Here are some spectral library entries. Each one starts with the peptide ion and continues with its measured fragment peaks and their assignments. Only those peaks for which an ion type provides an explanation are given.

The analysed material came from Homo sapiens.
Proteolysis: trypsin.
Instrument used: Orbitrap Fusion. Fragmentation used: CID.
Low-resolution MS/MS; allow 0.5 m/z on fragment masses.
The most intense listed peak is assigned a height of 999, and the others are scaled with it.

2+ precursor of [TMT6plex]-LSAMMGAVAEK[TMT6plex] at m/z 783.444
315.27 171 a_1
343.25 305 b_1
376.22 606 y_1
412.19 45 b_2-H2O
430.34 290 b_2
473.32 136 a_3
483.30 64 b_3-H2O
487.35 60 y_2-H2O
501.29 555 b_3
502.21 53 b_3 13C
505.29 449 y_2
576.34 955 y_3
577.37 60 y_3 13C
604.43 90 a_4
632.32 872 b_4
633.17 54 b_4 13C
675.42 551 y_4
735.46 91 a_5
746.46 293 y_5
763.41 729 b_5
774.54 329 precursor-H2O++
803.50 923 y_6
804.64 65 y_6 13C
820.52 399 b_6
863.48 69 a_7
891.56 885 b_7
934.59 910 y_7
962.56 65 a_8
990.63 915 b_8
1061.66 458 b_9
1062.71 53 b_9 13C
1065.64 587 y_8
1136.62 384 y_9
1137.68 32 y_9 13C
1190.64 583 b_10
1223.64 999 y_10
1224.56 143 y_10 13C
Posterior probability: 0.99

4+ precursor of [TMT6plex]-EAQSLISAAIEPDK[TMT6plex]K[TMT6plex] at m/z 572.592
376.26 27 y_1
379.78 55 b_5++
436.35 243 b_6++
470.80 174 b_7-H2O++
480.00 123 b_7++
506.47 623 b_8-H2O++
510.79 83 y_10+++
515.50 173 b_8++
537.95 653 y_5++
550.95 999 b_9++
594.52 997 y_6++
607.50 661 b_10++
627.32 27 b_4-H2O
630.10 825 y_7++
645.54 35 b_4
665.33 113 y_8++
672.10 562 b_11++
709.08 526 y_9++
758.46 137 b_5
759.49 28 b_5 13C
765.65 105 y_10++
871.45 85 b_6
Posterior probability: 0.99

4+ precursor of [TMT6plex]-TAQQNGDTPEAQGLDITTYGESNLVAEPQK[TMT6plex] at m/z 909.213
301.25 188 y_3++
376.17 78 y_1
601.38 999 y_3
602.43 247 y_3 13C
701.03 214 y_11++
730.40 212 y_4
731.41 71 y_4 13C
782.32 125 y_12++
801.47 410 y_5
802.60 129 y_5 13C
833.21 96 y_13++
869.52 89 b_15-H2O++
878.76 146 b_15++
883.64 228 y_14++ or y_6-NH3
900.53 125 y_6
934.96 166 b_16++
944.42 77 b_7
976.75 109 b_17-H2O++
985.45 63 b_17++
1045.60 381 b_8
1046.56 214 b_8 13C
1083.01 216 y_18++
1342.71 56 b_11
1368.14 196 b_24++
1453.15 130 b_26++
1470.75 48 b_12
1508.45 51 b_27-H2O++
1517.62 128 b_27++
Posterior probability: 0.99

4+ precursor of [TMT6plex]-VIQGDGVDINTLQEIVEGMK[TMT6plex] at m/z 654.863
347.26 144 y_4++
376.23 688 y_1
377.16 176 y_1 13C
442.29 113 b_2
507.34 491 y_2
508.20 94 y_2 13C
564.29 999 y_3
565.47 144 y_3 13C
570.40 63 b_3
693.44 272 y_4
694.38 76 y_4 13C
742.28 203 b_5
746.08 283 y_11++
792.47 93 y_5
799.48 126 b_6
856.78 145 b_14++
860.11 289 y_13++
898.37 56 b_7
913.32 269 b_15++
962.83 390 b_16++
1013.54 79 b_8
1055.40 95 b_18++
Posterior probability: 0.99

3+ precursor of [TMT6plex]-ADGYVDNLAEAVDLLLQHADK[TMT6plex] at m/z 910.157
376.26 491 y_1
416.15 140 b_2
539.37 421 b_8++
562.36 413 y_3
574.76 460 b_9++
583.84 141 y_8++
636.30 182 b_4
639.48 572 b_10++
641.52 152 y_9++
674.99 999 b_11++
699.40 829 y_4
700.47 307 y_4 13C
724.29 426 b_12++
735.41 233 b_5
810.41 336 y_20+++ or y_5-NH3
827.38 322 y_5
828.34 103 y_5 13C
838.45 241 b_14++
850.42 280 b_6
940.44 620 y_6
941.53 114 y_6 13C
964.55 323 b_7
1053.66 146 y_7
1075.52 131 b_18-NH3++ or b_18-H2O++
1077.50 326 b_8
1078.57 162 b_8 13C
1084.03 164 b_18++
1148.59 177 b_9
1166.77 104 y_8
1177.41 659 b_20++
1277.53 259 b_10
1281.82 237 y_9
1282.66 130 y_9 13C
1447.75 112 b_12
1562.81 214 b_13
1563.83 235 y_12-NH3
Posterior probability: 0.99